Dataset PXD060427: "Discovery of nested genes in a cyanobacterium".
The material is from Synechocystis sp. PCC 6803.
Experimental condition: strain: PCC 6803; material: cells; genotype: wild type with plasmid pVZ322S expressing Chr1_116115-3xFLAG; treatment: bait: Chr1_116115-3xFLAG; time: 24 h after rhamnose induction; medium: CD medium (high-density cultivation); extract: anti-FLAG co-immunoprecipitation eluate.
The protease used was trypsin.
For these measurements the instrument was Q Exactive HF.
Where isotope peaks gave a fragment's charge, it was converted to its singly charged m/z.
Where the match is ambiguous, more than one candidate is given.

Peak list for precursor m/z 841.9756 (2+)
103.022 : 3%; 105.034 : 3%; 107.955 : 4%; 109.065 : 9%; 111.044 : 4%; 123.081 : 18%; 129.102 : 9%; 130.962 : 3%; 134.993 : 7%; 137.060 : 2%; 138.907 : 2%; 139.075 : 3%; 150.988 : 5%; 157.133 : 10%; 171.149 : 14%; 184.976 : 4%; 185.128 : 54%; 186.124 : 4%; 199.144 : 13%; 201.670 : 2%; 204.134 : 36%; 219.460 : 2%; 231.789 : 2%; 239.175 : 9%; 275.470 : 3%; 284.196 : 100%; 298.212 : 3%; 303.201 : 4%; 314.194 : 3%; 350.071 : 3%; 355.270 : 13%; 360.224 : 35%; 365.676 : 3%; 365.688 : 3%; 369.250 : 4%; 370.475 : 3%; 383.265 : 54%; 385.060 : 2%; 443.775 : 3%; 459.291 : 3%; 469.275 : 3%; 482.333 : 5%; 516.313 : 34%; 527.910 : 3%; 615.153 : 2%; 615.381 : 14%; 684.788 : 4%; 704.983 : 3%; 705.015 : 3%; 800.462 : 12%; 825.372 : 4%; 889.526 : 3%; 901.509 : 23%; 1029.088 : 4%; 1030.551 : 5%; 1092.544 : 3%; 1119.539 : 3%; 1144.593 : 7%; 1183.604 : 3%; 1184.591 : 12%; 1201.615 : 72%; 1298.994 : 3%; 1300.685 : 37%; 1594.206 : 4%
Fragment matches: 129.102 y1-H2O; 157.133 a2; 171.149 internal VV-CO; 185.128 b2; 186.124 y2-H2O; 199.144 internal VV; 204.134 y2; 284.196 b3; 298.212 internal VVV; 303.201 y3; 355.270 a4; 360.224 y4; 383.265 b4; 459.291 y5; 482.333 b5; 516.313 y6; 615.381 y7; 800.462 y9; 901.509 y10; 1030.551 y11; 1144.593 y12; 1183.604 y13-H2O; 1184.591 y13-NH3; 1201.615 y13; 1300.685 y14
Best hit: AIVVVGNETGQVGVGVGK [firm, 99%]
Modified residues: none
Calculated monoisotopic mass: 1681.9363 Da
Error: +0.2 ppm
Matched intensity: 79%
Cleavages seen: 14 of 17
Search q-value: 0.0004
Protein: Small ribosomal subunit protein uS5 (rpsE, P73304)
Neutral mass: 1681.937 Da
Order taken from the database: A1-I2, G10-Q11, G17-K18